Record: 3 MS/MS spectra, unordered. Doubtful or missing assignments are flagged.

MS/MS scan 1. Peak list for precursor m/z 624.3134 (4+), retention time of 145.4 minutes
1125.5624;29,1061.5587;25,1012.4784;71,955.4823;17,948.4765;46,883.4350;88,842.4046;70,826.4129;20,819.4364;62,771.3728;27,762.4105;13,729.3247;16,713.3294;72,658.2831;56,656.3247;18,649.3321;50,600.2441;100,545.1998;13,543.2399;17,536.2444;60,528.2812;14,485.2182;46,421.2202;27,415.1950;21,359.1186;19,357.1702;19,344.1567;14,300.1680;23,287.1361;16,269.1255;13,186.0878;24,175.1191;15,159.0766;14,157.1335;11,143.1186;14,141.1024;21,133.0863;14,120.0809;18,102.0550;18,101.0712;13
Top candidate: LWDQDIAIAGTGQIEGLLDYM(ox)R
Certainty: 0.99
Calculated monoisotopic mass: 2493.2210 Da | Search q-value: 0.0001 | Observed mass: 2493.224 Da | Residues whose order the peaks leave open: L1-W2, Q4-D5, A9-Q13, Y20-M21
Matched peaks: immonium Q at 101.0712, immonium E at 102.0550, GT internal at 159.0766, y1 at 175.1191, GQ internal at 186.0878, TGQ-H2O internal at 269.1255, TGQ internal at 287.1361, b2 at 300.1680, GTGQ internal at 344.1567, y5++ at 357.1702, DQD internal at 359.1186, b3 at 415.1950, y3-CH4SO at 421.2202, y3 at 485.2182, y4-CH4SO at 536.2444, WDQD internal at 545.1998, y4 at 600.2441, y5-CH4SO at 649.3321, b5 at 658.2831, y5 at 713.3294, y6-CH4SO at 762.4105, b6 at 771.3728, y7-CH4SO at 819.4364, y6 at 826.4129, b7 at 842.4046, y7 at 883.4350, y8-CH4SO at 948.4765, b8 at 955.4823, y8 at 1012.4784, y9-CH4SO at 1061.5587, y9 at 1125.5624

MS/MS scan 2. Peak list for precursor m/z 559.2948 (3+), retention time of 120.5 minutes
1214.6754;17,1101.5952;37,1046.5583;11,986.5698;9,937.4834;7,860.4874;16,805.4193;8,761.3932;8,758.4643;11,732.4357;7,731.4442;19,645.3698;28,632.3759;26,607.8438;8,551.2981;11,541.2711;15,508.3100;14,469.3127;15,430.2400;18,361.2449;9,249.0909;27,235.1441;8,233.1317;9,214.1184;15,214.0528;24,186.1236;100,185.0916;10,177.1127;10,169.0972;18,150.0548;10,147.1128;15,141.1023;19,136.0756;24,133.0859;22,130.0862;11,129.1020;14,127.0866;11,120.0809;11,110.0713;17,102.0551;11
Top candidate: NVTM(ox)IDDLIHFTLK
Certainty: 0.99
Calculated monoisotopic mass: 1674.8651 Da | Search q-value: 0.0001 | Observed mass: 1674.863 Da | Residues whose order the peaks leave open: N1-V2, T3-M4, D7-L8, T12-L13
Matched peaks: immonium H at 110.0713, immonium F at 120.0809, y1-H2O at 129.1020, y1-NH3 at 130.0862, y1 at 147.1128, a2 at 186.1236, b2 at 214.1184, TM(ox) internal at 249.0909, y3 at 361.2449, y4 at 508.3100, y9++ at 551.2981, y10++ at 607.8438, y5 at 645.3698, y6 at 758.4643, y8 at 986.5698, y9 at 1101.5952, y10 at 1214.6754

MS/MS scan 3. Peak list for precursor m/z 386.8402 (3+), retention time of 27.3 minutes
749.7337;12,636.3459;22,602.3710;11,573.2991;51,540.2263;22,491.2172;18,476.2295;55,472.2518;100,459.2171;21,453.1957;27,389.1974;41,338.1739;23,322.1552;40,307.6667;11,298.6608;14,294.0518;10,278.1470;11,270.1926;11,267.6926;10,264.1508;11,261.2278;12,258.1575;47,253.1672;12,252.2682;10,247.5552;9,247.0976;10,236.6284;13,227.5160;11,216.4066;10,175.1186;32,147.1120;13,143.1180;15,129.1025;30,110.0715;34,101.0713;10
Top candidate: IRSDM(ox)SMM(ox)R
Certainty: 0.80
Other possibilities: IRSDM(ox)SM(ox)MR 0.15
Observed mass: 1157.499 Da
Matched peaks, taking the likeliest candidate: y1 at 175.1186, b4++ at 236.6284, b2-NH3 at 253.1672, y2-CH4SO at 258.1575, b2 at 270.1926, y2 at 322.1552, y3-CH4SO at 389.1974, y3 at 453.1957, b4 at 472.2518, y4-CH4SO at 476.2295, y4 at 540.2263

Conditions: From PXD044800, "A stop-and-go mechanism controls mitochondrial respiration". The sample comes from Saccharomyces cerevisiae. Proteolysis was carried out with trypsin. Mass spectrometer: Orbitrap Exploris 480.